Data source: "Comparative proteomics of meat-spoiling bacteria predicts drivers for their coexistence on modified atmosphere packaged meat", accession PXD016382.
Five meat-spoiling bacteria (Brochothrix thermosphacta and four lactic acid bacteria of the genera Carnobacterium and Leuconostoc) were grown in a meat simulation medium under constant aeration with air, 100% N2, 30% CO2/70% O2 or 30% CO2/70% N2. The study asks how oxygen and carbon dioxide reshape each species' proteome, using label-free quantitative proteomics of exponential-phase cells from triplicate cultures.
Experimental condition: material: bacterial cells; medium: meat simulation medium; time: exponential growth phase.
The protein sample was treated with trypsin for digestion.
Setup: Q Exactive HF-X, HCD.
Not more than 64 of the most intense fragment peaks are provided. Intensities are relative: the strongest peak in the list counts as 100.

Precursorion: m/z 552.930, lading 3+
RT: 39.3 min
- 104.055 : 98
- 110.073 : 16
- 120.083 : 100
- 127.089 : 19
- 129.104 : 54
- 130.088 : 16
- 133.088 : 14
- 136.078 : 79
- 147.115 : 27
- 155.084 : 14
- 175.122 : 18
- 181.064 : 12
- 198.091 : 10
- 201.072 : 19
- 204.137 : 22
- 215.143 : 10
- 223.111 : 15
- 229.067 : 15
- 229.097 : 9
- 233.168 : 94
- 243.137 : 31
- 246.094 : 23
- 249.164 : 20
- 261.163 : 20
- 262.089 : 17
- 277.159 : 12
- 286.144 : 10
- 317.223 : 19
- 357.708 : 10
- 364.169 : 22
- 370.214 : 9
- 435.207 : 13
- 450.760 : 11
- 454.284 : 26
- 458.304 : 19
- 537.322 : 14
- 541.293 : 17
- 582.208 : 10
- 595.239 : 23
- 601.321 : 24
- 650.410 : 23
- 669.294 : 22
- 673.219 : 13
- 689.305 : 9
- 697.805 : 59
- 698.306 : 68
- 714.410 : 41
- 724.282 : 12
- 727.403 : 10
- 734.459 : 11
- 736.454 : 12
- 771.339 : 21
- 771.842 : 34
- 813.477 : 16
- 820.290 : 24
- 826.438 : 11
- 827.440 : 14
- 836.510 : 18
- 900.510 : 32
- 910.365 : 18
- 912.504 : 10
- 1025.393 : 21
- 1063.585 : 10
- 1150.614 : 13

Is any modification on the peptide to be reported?
Yes, list oxidation on M4 and oxidation on M10.

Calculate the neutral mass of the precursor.
The value is 1655.768 Da, the product of (m/z − 1.00728) and 3.

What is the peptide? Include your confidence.
MNNM(ox)SYSVLM(ox)HGLK
ID confidence: 95%

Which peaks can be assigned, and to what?
immonium M 104.055; immonium H 110.073; y1-H2O 129.104; y1-NH3 130.088; immonium Y 136.078; y1 147.115; b2-NH3 229.067; b2 246.094; y3 317.223; y6^2+ 357.708; y8^2+ 450.760; y4 454.284; y5-CH4SO 537.322; y5 601.321; y6-CH4SO 650.410; y6 714.410; y7 813.477; y8-CH4SO 836.510; y8 900.510; y9 1063.585; y10 1150.614
Another precursor seems to contribute: IFGPSKDWEC(cam)AC(cam)GK/3 at m/z 552.26, with y2 204.137; b2 261.163; y3 364.169; y4 435.207; y5 595.239; y6 724.282; y7 910.365; y8 1025.393